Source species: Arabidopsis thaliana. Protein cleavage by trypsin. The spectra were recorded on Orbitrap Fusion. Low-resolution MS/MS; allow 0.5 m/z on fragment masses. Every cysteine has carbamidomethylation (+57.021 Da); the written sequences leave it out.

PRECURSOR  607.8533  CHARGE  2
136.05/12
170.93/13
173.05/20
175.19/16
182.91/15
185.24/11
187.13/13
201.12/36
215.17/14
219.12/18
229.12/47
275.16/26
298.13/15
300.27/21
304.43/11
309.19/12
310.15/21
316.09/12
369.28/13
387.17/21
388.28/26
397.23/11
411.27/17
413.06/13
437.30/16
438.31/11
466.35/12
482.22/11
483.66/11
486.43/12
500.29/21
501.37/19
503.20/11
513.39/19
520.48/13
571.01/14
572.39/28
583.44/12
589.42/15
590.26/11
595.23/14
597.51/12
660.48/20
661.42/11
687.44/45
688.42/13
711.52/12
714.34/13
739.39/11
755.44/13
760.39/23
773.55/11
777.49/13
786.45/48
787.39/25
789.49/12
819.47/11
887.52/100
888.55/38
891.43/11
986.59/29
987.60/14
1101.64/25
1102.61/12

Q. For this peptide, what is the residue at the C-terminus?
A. K, lysine.

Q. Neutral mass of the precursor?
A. Multiplying (m/z − 1.00728) by 2 gives a neutral mass of 1213.692 Da.

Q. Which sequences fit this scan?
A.
1. LDVTVDAILAGK (99%)

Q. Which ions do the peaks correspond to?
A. 187.13 -> y2-NH3, 201.12 -> a2, 229.12 -> b2, 275.16 -> y3, 300.27 -> a3, 310.15 -> b3-H2O, 388.28 -> y4, 411.27 -> b4-H2O, 500.29 -> a5, 501.37 -> y5, 572.39 -> y6, 687.44 -> y7, 688.42 -> y7 isotope, 714.34 -> b7, 786.45 -> y8, 787.39 -> y8 isotope, 887.52 -> y9, 888.55 -> y9 isotope, 986.59 -> y10, 987.60 -> y10 isotope, 1101.64 -> y11, 1102.61 -> y11 isotope

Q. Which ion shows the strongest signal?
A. m/z: 887.52 | Ion: y9 | Description: the last 9 residues (TVDAILAGK), charge 1+

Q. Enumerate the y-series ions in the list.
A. y3, y4, y5, y6, y7, y8, y9, y10 and y11.

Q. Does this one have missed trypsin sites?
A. Missed sites: 0.